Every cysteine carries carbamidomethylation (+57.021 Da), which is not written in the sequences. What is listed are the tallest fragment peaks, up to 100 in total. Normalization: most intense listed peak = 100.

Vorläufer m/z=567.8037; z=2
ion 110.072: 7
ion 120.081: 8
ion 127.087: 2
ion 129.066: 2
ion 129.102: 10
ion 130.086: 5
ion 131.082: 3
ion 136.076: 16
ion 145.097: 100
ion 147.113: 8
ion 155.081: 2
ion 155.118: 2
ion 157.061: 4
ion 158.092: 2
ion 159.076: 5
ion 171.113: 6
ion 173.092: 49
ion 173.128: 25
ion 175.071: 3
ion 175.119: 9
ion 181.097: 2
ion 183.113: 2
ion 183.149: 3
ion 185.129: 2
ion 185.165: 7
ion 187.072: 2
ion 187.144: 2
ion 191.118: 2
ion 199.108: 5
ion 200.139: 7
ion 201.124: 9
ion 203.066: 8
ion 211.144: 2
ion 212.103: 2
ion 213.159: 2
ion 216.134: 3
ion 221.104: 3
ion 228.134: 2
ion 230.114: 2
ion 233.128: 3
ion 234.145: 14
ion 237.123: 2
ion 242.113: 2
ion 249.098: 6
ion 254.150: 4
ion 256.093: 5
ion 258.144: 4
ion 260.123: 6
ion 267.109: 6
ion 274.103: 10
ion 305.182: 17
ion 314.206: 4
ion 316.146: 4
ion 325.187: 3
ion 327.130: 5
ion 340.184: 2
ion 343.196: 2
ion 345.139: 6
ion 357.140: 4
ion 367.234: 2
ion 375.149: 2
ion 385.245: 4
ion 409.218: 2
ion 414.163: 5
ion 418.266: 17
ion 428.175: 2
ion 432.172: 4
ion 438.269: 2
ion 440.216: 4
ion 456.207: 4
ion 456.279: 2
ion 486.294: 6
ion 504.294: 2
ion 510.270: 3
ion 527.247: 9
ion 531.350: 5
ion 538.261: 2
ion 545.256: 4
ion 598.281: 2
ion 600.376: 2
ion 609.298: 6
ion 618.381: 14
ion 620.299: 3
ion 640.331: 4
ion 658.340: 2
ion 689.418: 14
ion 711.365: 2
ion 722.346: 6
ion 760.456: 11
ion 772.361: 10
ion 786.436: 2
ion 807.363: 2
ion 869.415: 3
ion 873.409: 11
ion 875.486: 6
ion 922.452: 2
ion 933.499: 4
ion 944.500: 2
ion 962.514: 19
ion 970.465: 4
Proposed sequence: TASDAASILASK
Conf.: 99%
Modifications: none
Calculated monoisotopic mass: 1133.5928 Da
Error: +0.0 ppm
Matched intensity: 62%
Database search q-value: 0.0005
Fragment ions: y1-H2O (129.102), y1-NH3 (130.086), AS-CO internal (131.082), a2 (145.097), y1 (147.113), b2-H2O (155.081), AS internal (159.076), b2 (173.092), SI-CO internal (173.128), SD-CO internal (175.071), SI-H2O internal (183.113), LA internal (185.129), DA internal (187.072), SI internal (201.124), SD internal (203.066), AAS-H2O internal (212.103), y2-H2O (216.134), AAS internal (230.114), y2 (234.145), b3-H2O (242.113), ASD-H2O internal (256.093), b3 (260.123), ASD internal (274.103), y3 (305.182), SIL internal (314.206), AASI internal (343.196), ASDA internal (345.139), b4-H2O (357.140), b4 (375.149), ASIL internal (385.245), y4 (418.266), b5-H2O (428.175), y5 (531.350), y6-H2O (600.376), y6 (618.381), y7 (689.418), y8 (760.456), y9 (875.486), y10-H2O (944.500), y10 (962.514)

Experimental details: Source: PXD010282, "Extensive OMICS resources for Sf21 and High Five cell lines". The study covers Spodoptera frugiperda and Trichoplusia ni. Experimental condition: strain: Sf21; material: cells; extract: tryptic peptides, high pH reversed-phase prefractionated; method: MaxQuant Andromeda peak list, HCD FTMS. Digestion: trypsin. The software merged each recognised isotope cluster into one peak at charge 1.